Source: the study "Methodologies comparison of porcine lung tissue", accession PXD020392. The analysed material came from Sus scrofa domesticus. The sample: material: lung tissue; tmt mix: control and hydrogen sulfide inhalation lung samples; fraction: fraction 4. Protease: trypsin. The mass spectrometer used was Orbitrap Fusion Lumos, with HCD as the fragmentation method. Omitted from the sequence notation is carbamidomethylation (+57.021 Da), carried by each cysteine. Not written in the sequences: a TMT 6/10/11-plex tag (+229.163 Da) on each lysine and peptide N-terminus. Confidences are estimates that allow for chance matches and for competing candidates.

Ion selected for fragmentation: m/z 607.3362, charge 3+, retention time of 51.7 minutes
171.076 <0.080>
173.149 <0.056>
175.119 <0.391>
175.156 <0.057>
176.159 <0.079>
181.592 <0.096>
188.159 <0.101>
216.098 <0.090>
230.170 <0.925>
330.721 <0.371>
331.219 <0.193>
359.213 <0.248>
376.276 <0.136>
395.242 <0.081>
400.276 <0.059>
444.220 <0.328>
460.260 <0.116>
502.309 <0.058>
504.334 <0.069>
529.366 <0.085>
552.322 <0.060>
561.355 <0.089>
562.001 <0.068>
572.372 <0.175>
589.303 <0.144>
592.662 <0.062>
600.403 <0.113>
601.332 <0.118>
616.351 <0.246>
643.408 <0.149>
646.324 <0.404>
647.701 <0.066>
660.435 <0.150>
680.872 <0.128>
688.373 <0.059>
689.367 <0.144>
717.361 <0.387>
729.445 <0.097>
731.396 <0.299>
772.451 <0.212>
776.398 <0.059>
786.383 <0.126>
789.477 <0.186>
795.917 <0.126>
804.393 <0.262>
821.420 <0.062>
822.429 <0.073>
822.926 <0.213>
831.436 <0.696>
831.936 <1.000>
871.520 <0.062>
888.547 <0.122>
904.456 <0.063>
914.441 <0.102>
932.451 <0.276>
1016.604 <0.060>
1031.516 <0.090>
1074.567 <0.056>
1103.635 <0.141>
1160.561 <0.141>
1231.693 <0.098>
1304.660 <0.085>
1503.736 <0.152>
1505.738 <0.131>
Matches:
1. ETEGASQVEAGKR (0.99)
Calculated monoisotopic mass: 1818.9841 Da; Backbone bonds with an ion: 10 of 12; Observed mass: 1818.987 Da
Peak labels: {"y1+": 175.119, "y4+": 660.435, "y4++": 330.721, "y5+": 789.477, "y5++": 395.242, "y6+": 888.547, "y7+": 1016.604, "y8+": 1103.635, "y8++": 552.322, "y10+": 1231.693, "y10++": 616.351, "y11++": 680.872, "y12++": 731.396, "b1+": 359.213, "b2+": 460.260, "b3+": 589.303, "b4+": 646.324, "b5+": 717.361, "b6+": 804.393, "b7+": 932.451, "b8+": 1031.516, "b9+": 1160.561, "y3-NH3+": 572.372, "y4-NH3+": 643.408, "y5-NH3+": 772.451, "y6-NH3+": 871.520, "b6-H2O+": 786.383, "b7-H2O+": 914.441, "a1+": 331.219, "a5+": 689.367, "a6+": 776.398, "a7+": 904.456, "precursor-H2O+++": 601.332, "internal SQ": 216.098, "intact tag": 230.170}